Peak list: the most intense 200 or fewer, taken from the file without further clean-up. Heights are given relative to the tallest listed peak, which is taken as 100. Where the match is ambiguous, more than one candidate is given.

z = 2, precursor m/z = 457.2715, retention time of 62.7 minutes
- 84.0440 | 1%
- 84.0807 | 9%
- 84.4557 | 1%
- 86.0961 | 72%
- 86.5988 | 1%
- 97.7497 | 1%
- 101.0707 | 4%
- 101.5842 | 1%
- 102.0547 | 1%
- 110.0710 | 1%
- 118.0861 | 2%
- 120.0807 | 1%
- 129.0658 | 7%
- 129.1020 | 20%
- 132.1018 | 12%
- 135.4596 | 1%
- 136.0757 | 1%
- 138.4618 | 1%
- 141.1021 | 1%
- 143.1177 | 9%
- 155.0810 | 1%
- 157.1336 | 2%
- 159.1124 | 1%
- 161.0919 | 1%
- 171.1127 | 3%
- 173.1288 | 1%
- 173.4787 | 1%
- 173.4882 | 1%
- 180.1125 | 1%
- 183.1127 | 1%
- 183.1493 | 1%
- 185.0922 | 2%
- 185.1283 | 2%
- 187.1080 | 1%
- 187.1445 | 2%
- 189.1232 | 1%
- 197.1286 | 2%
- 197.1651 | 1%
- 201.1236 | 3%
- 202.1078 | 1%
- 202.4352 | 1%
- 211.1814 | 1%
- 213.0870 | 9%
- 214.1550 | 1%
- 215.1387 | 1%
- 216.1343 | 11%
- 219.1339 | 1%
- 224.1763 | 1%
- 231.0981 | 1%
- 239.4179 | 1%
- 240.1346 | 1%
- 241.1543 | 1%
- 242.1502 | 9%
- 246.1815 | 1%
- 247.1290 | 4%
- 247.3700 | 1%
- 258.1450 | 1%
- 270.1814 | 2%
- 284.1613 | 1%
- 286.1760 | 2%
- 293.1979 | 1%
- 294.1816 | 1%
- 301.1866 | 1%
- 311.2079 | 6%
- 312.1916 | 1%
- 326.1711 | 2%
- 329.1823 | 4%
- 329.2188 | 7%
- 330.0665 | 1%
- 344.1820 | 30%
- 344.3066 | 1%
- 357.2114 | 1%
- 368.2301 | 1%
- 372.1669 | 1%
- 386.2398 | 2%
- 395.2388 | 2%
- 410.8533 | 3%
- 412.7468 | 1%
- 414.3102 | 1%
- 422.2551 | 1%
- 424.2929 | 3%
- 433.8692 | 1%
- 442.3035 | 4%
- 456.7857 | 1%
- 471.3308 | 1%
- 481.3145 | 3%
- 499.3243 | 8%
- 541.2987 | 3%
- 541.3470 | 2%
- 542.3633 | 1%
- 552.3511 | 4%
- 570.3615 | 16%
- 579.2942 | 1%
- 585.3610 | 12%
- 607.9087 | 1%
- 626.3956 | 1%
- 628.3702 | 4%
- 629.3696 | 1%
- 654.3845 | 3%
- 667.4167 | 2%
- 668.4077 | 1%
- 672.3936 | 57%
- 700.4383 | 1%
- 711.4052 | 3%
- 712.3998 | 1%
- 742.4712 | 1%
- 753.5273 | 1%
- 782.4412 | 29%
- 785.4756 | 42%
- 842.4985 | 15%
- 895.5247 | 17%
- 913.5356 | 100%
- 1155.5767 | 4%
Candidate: AGLSKLPDL, probability 0.99
Modifications: none; Formula: C41H72N10O13; Precursor mass error: +0.5 ppm; Intensity explained: 79%; Backbone bonds with an ion: 7 of 8; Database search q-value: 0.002; From protein: Mitochondrial import receptor subunit TOM20 homolog (TOMM20, Q15388); Taxon: Homo sapiens; Measured neutral mass: 912.528 Da; Residues the ladder does not order: K5-L6
Assigned peaks:
  132.1018 y1
  247.1290 y2
  344.1820 y3
  585.3610 y5
  672.3936 y6
  785.4756 y7
  842.4985 y8
  129.0658 b2
  242.1502 b3
  329.1823 b4
  570.3615 b6
  667.4167 b7
  782.4412 b8
  326.1711 y3-H2O
  654.3845 y6-H2O
  412.7468 y8-H2O^2
  552.3511 b6-H2O
  101.0707 a2
  214.1550 a3
  301.1866 a4
  542.3633 a6
  913.5356 precursor
  143.1177 int(GL-CO)
  171.1127 int(GL)
  173.1288 int(LS-CO)
  183.1127 int(LS-H2O)
  185.0922 int(PD-CO)
  201.1236 int(LS)
  213.0870 int(PD)
  216.1343 int(SK)
  240.1346 int(GLS-H2O)
  258.1450 int(GLS)
  311.2079 int(LSK-H2O)
  329.2188 int(LSK)
  386.2398 int(GLSK)
  442.3035 int(LSKL)
  84.0807 K-NH3 immonium
  86.0961 L/I immonium

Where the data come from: Species: Homo sapiens. Experimental condition: run type: fraction series; strain: SK-N-MC expressing HLA-A*02:01; material: cells; health: Ewing sarcoma; treatment: untreated; extract: HLA class I peptides (bb7.2 immunoprecipitation); fraction: 2. The peptides were measured without protease digestion. Instrument used: Orbitrap Fusion.